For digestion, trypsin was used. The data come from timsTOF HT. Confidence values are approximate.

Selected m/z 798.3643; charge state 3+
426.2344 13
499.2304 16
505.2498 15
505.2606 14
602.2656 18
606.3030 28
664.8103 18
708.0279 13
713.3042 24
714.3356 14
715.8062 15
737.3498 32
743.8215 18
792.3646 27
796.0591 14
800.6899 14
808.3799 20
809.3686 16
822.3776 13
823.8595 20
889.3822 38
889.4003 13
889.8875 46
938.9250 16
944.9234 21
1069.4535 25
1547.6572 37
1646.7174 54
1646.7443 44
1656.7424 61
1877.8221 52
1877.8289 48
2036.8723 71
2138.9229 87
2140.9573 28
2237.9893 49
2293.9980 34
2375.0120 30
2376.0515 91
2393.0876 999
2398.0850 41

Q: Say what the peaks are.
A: 2036.8723: y17, 1656.7424: b15, 1646.7174: y14, 889.8875: y15^2 iso1, 889.3822: y15^2, 1547.6572: y13, 2293.9980: y20, 737.3498: y6, 606.3030: y5, 792.3646: parent-18^3, 1069.4535: y18^2, 713.3042: y18^3, 944.9234: b17^2, 808.3799: y7, 823.8595: y14^2, 499.2304: b5-18, 938.9250: y16^2, 505.2498: y4

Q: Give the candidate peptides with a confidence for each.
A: VGVTC(+57.02)VMVTHDQEEAMTMAQR - high, 99%